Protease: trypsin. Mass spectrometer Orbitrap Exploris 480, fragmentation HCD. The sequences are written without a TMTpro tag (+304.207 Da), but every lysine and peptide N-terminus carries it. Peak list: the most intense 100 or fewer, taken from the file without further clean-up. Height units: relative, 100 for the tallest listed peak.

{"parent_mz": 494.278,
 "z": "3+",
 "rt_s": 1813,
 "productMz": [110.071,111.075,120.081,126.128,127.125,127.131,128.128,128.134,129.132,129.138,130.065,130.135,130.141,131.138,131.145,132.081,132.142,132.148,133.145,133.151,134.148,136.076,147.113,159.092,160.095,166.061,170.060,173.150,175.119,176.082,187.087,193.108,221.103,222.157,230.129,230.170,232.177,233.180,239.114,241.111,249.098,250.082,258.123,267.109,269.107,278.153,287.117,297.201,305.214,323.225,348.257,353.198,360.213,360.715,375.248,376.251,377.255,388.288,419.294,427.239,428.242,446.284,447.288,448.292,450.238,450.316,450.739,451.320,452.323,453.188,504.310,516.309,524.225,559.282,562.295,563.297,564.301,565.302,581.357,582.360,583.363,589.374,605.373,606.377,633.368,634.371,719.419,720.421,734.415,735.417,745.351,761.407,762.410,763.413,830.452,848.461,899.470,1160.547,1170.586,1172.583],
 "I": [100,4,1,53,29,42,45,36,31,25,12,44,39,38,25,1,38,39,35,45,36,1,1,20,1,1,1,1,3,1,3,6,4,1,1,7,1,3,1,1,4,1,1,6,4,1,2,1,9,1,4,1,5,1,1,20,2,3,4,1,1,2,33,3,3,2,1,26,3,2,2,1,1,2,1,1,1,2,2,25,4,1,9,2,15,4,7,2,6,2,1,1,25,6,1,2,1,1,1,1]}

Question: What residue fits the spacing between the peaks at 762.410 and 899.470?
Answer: Measured gap 137.060 versus residue mass 137.059: a match to histidine (H).

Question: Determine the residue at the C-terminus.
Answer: It is lysine (K).

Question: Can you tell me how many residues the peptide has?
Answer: Number of residues: 7.

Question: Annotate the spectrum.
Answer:
451.320 → y1
582.360 → y2
719.419 → y3
360.213 → y3^2
848.461 → y4
376.251 → b1
447.288 → b2
633.368 → b3
762.410 → b4
899.470 → b5
450.238 → b5^2
830.452 → y4-H2O
348.257 → a1
419.294 → a2
605.373 → a3
734.415 → a4
230.129 → internal AW-CO
239.114 → internal EH-CO
241.111 → internal HM-CO
249.098 → internal EH-H2O
258.123 → internal AW
267.109 → internal EH
269.107 → internal HM
453.188 → internal WEH
524.225 → internal AWEH
110.071 → immonium H
159.092 → immonium W
305.214 → intact tag
126.128 → tag reporter
127.125 → tag reporter
127.131 → tag reporter
128.128 → tag reporter
128.134 → tag reporter
129.132 → tag reporter
129.138 → tag reporter
130.135 → tag reporter
130.141 → tag reporter
131.138 → tag reporter
131.145 → tag reporter
132.142 → tag reporter
132.148 → tag reporter
133.145 → tag reporter
133.151 → tag reporter
134.148 → tag reporter
111.075 → immonium H M+1
160.095 → immonium W M+1
360.715 → y3^2 M+1
377.255 → b1 M+1
448.292 → b2 M+1
450.739 → b5^2 M+1
452.323 → y1 M+1
583.363 → y2 M+1
606.377 → a3 M+1
634.371 → b3 M+1
720.421 → y3 M+1
735.417 → a4 M+1
763.413 → b4 M+1

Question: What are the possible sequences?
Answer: AAWEHMK, 0.99

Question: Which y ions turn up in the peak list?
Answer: y1, y2, y3 and y4.

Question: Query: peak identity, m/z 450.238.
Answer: The signal at m/z 450.238 corresponds to b5^2, namely the first 5 residues (AAWEH), charge 2+.

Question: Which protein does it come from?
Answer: Peroxisomal multifunctional enzyme type 2 (HSD17B4, P51659), residues 133 to 139.